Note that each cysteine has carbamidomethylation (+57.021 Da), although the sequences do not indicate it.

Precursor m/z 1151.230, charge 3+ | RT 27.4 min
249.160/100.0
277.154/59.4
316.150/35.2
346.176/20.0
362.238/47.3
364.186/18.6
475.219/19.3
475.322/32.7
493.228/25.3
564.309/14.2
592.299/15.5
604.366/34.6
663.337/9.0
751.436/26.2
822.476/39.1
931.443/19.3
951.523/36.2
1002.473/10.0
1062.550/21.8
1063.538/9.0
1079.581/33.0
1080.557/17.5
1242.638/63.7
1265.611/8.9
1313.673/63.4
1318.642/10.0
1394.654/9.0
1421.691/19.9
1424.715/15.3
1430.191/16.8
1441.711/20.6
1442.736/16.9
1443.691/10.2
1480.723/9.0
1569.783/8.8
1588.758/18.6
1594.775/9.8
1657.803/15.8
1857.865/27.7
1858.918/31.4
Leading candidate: YLSEVASGDNKQTTVSNSQQAYQEAFEISKK via the M+1 peak
P(correct): 90%
Elemental formula: C148H232N40O55
Theoretical neutral mass: 3449.6587 Da
Matched intensity: 82%
Protein match: 14-3-3 protein beta/alpha (YWHAB, P31946)
Protein positions: 130-160
Organism: Homo sapiens
Measured neutral mass: 3450.668 Da (M+1 peak)
Peak annotations:
a2	249.16
b2	277.15
int. SEV	316.15
b3-18	346.18
y3	362.24
b3	364.19
b4-18	475.22
y4	475.32
b4	493.23
b5	592.30
y5	604.37
b6	663.34
y6	751.44
y7	822.48
y8	951.52
y9-17	1062.55
y9	1079.58
y10	1242.64
y11	1313.67
y25(2+)	1394.65
y26-17(2+)	1421.69
y12-17	1424.72
y26(2+)	1430.19
y12	1441.71
y13	1569.78
b29(2+)	1588.76
y16	1857.87

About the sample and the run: The biological source of the sample is Homo sapiens. The digesting enzyme was trypsin. Note that fragmentation was by HCD.